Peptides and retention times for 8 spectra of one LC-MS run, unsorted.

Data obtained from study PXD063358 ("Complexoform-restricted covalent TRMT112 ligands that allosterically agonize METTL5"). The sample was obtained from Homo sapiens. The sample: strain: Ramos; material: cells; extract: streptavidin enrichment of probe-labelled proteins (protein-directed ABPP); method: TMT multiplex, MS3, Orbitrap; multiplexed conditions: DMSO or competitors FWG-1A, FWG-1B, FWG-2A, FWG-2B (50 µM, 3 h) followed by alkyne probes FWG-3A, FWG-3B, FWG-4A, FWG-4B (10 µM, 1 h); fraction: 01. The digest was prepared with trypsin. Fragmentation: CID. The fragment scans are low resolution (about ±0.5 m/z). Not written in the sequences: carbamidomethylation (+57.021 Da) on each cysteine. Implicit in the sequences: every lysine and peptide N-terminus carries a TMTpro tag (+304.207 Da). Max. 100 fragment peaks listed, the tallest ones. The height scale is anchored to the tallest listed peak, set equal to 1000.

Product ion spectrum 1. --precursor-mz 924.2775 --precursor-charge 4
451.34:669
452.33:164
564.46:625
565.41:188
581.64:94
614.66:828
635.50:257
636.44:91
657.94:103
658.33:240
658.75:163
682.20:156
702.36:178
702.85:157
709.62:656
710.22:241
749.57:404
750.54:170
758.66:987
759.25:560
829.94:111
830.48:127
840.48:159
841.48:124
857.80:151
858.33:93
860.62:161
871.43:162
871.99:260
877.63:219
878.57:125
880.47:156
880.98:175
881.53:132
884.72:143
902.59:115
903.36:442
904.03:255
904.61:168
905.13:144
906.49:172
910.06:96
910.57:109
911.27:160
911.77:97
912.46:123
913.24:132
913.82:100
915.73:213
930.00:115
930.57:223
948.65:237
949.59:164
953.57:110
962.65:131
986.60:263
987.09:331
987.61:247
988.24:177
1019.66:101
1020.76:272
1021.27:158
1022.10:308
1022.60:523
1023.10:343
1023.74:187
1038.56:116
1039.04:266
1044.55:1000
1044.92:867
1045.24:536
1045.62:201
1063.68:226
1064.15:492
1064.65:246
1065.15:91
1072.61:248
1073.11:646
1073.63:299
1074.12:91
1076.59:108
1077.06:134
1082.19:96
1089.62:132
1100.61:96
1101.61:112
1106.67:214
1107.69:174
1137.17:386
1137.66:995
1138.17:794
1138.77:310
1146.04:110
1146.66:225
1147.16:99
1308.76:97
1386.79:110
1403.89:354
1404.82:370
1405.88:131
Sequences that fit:
* SKPSDLASTYTVLATFPSISAAQNALK, probability 0.99
Fragment ions:
451.34 → y1
452.33 → y1 M+1
564.46 → y2
565.41 → y2 M+1
635.50 → y3
636.44 → y3 M+1
749.57 → y4
750.54 → y4 M+1
877.63 → y5
878.57 → y5 M+1
904.61 → b3-NH3
948.65 → y6
949.59 → y6 M+1
986.60 → b13²⁺
1019.66 → y7
1022.10 → b14²⁺
1072.61 → b15²⁺
1106.67 → y8
1107.69 → y8 M+1
1403.89 → y11
1404.82 → y11 M+1
RT (min): 138.9

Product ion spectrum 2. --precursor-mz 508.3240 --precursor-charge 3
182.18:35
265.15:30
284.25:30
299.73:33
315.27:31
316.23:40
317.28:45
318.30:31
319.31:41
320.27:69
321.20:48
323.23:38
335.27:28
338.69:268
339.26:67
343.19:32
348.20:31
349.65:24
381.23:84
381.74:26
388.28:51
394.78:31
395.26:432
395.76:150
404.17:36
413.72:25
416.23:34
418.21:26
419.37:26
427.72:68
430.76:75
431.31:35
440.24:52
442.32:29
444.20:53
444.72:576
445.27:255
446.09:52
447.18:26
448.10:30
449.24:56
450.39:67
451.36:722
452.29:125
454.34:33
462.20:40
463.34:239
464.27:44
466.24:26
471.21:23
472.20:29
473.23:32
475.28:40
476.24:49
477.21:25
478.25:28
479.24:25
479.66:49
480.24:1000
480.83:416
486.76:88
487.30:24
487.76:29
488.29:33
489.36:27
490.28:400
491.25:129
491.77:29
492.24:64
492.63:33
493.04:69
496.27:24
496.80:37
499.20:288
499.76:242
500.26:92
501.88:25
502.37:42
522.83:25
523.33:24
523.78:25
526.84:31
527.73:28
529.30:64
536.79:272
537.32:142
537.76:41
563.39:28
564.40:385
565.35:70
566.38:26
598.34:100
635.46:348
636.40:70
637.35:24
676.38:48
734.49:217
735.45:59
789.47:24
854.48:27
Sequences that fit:
* SHFIVALK, probability 0.99
Fragment ions:
338.69 → b3²⁺
395.26 → b4²⁺
444.72 → b5²⁺
451.36 → y1
452.29 → y1 M+1
480.24 → b6²⁺
529.30 → b2
536.79 → b7²⁺
564.40 → y2
565.35 → y2 M+1
635.46 → y3
636.40 → y3 M+1
676.38 → b3
734.49 → y4
735.45 → y4 M+1
789.47 → b4
RT (min): 62.6

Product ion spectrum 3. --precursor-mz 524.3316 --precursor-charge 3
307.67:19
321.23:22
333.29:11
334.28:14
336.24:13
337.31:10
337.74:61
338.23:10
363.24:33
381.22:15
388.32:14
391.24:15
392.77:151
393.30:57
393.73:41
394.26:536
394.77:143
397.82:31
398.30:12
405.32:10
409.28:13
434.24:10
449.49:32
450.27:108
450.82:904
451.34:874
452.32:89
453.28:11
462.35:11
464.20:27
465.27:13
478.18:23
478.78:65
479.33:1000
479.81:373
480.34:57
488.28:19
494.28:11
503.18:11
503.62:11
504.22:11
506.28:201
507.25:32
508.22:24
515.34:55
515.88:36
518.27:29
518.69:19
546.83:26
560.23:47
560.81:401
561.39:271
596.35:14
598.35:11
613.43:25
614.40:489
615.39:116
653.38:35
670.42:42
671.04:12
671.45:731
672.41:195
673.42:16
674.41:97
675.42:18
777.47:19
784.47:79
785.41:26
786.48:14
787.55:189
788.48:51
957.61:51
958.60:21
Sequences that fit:
* AANLLLGYK, probability 0.99
Fragment ions:
337.74 → b4²⁺
392.77 → y4²⁺
394.26 → b5²⁺
449.49 → y5²⁺
450.82 → b6²⁺
451.34 → y1
452.32 → y1 M+1
479.33 → b7²⁺
506.28 → y6²⁺
560.81 → b8²⁺
561.39 → b3
614.40 → y2
615.39 → y2 M+1
653.38 → y3-H2O
671.45 → y3
672.41 → y3 M+1
674.41 → b4
675.42 → b4 M+1
784.47 → y4
785.41 → y4 M+1
787.55 → b5
788.48 → b5 M+1
957.61 → b7
958.60 → b7 M+1
RT (min): 92.2

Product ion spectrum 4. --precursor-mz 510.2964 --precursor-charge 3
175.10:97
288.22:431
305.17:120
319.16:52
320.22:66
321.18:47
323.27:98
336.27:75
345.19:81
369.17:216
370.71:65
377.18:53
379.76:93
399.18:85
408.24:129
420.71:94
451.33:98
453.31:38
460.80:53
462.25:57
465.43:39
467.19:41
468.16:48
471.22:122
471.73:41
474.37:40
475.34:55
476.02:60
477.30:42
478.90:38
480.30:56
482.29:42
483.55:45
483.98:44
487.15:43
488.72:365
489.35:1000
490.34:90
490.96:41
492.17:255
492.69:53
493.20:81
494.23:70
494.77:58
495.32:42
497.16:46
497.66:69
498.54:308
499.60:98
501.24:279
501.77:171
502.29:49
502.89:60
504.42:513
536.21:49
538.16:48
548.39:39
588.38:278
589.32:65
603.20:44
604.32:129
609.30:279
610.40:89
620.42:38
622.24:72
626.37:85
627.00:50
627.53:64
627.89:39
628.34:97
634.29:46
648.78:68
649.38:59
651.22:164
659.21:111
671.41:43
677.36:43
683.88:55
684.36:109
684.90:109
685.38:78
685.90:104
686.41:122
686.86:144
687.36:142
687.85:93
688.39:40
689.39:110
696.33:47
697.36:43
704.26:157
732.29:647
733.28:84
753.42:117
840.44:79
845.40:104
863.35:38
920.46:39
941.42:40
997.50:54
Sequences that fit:
* ALVTSGSPLHSR, probability 0.99
Fragment ions:
175.10 → y1
305.17 → y5²⁺
377.18 → y7²⁺
399.18 → y3
408.24 → b6-H2O²⁺
420.71 → y8²⁺
471.22 → y9²⁺ or b2-H2O
489.35 → b2
490.34 → b2 M+1
504.42 → prec-H2O³⁺
588.38 → b3
589.32 → b3 M+1
609.30 → y5
610.40 → y5 M+1
671.41 → b4-H2O
689.39 → b4
696.33 → y6
753.42 → y7
840.44 → y8
920.46 → b7
941.42 → y9
RT (min): 29.4

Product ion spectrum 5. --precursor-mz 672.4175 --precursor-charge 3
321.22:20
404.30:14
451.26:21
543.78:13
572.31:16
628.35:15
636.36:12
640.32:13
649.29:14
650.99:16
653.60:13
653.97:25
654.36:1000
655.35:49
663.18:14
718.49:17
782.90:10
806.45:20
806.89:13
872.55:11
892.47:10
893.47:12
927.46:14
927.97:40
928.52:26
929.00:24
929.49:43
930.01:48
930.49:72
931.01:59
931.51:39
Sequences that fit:
* VSYKGPGPGIK, probability 0.95
Fragment ions:
451.26 → y1
654.36 → b3
655.35 → b3 M+1
806.45 → y10²⁺
872.55 → y6
929.49 → y7
RT (min): 49.8

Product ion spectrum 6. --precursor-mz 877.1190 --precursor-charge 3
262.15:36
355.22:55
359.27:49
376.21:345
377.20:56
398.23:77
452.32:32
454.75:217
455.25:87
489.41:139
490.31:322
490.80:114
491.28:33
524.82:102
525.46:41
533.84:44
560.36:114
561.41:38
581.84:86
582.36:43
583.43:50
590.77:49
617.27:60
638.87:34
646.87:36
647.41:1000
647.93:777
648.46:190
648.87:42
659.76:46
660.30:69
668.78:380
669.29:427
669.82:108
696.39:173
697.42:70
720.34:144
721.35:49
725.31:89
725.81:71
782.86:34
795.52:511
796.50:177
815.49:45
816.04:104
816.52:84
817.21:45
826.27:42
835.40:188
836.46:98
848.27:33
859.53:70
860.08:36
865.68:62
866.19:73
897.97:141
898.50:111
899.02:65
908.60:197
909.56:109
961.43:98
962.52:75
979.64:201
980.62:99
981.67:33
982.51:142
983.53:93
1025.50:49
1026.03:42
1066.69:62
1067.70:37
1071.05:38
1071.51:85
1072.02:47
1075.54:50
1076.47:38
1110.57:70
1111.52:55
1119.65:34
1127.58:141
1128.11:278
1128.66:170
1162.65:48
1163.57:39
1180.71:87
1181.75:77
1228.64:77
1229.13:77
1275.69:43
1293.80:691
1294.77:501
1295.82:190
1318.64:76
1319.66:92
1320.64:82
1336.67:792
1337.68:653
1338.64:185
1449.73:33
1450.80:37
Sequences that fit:
* FMLVLASNLPEQFDCAINSR, probability 0.99
Fragment ions:
262.15 → y2
376.21 → y3
377.20 → y3 M+1
452.32 → b1
489.41 → y4
490.31 → b6²⁺
560.36 → y5
561.41 → y5 M+1
583.43 → b2
647.41 → b9²⁺
669.29 → y11²⁺
696.39 → b3
697.42 → b3 M+1
720.34 → y6
721.35 → y6 M+1
725.31 → y12²⁺
795.52 → b4
796.50 → b4 M+1
815.49 → b12-H2O²⁺
835.40 → y7
836.46 → y7 M+1
897.97 → b13²⁺
908.60 → b5
909.56 → b5 M+1
979.64 → b6
980.62 → b6 M+1
982.51 → y8
983.53 → y8 M+1
1066.69 → b7
1067.70 → b7 M+1
1071.51 → b16²⁺
1110.57 → y9
1111.52 → y9 M+1
1127.58 → b17²⁺
1162.65 → b8-H2O
1163.57 → b8-H2O M+1
1180.71 → b8
1181.75 → b8 M+1
1293.80 → b9
1294.77 → b9 M+1
1318.64 → y11-H2O
1336.67 → y11
1337.68 → y11 M+1
1449.73 → y12
1450.80 → y12 M+1
RT (min): 170.0

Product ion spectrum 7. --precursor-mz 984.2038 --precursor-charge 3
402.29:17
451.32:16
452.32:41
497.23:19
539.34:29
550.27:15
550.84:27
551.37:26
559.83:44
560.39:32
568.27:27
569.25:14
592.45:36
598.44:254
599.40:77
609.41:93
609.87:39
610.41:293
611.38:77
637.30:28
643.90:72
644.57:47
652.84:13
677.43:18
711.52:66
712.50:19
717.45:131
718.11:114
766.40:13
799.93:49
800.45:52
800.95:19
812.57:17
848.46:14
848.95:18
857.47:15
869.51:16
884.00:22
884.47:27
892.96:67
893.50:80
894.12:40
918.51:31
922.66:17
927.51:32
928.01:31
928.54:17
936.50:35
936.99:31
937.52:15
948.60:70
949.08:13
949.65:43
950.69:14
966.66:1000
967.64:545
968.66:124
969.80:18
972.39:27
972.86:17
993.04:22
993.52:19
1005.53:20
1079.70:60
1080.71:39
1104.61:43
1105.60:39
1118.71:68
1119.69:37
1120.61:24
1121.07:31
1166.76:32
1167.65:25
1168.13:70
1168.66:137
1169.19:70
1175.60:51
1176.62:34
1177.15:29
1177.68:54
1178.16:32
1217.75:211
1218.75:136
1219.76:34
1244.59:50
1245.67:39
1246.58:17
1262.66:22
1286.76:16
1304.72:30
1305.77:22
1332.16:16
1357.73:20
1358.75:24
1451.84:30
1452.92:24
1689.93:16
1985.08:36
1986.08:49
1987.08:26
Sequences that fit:
* FSAPPNSLVSFFDASLPGTLPVLNR, probability 0.99
Fragment ions:
402.29 → y3
452.32 → b1
539.34 → b2
592.45 → b3-H2O
598.44 → y5
599.40 → y5 M+1
609.41 → b9²⁺
610.41 → b3
611.38 → b3 M+1
711.52 → y6
712.50 → y6 M+1
717.45 → b11-H2O²⁺
799.93 → b12²⁺
812.57 → y7
884.00 → b14-H2O²⁺
892.96 → b14²⁺
918.51 → b6
927.51 → b15-H2O²⁺
936.50 → b15²⁺
948.60 → y9-H2O
966.66 → y9
967.64 → y9 M+1
993.04 → b16²⁺
1079.70 → y10
1080.71 → y10 M+1
1118.71 → b8
1119.69 → b8 M+1
1166.76 → y11
1167.65 → y11 M+1
1177.15 → b20²⁺
1217.75 → b9
1218.75 → b9 M+1
1304.72 → b10
1305.77 → b10 M+1
1451.84 → b11
1452.92 → b11 M+1
1985.08 → b16
1986.08 → b16 M+1
RT (min): 171.7

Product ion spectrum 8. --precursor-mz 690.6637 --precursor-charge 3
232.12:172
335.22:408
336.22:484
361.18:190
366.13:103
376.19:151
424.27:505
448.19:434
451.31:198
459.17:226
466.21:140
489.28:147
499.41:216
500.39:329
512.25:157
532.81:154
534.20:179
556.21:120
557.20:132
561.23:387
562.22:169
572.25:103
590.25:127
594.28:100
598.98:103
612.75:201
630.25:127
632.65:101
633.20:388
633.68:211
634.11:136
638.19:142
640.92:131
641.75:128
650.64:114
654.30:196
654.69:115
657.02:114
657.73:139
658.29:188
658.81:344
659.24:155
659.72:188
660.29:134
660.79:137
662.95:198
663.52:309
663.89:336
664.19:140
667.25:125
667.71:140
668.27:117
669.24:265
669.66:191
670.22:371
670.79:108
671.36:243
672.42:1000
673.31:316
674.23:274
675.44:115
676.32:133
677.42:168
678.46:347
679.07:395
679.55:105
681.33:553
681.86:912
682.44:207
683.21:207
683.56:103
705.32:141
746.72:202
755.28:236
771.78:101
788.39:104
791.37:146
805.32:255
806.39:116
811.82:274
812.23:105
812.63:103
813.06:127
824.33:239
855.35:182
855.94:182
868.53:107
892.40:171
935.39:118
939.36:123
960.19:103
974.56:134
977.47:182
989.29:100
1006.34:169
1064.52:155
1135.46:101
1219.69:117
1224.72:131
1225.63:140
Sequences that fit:
* AISETEENSDELSGER, probability 0.99
Fragment ions:
361.18 → y3
376.19 → b1
448.19 → y4
489.28 → b2
561.23 → y5
562.22 → y5 M+1
633.20 → b9²⁺ or y11²⁺
681.86 → b10-H2O²⁺
705.32 → b4
755.28 → b11²⁺
788.39 → b5-H2O or y7-NH3
791.37 → y14²⁺
805.32 → y7
811.82 → b12²⁺
855.35 → b13²⁺
892.40 → y8
935.39 → b6
1006.34 → y9
1064.52 → b7
1135.46 → y10
RT (min): 34.5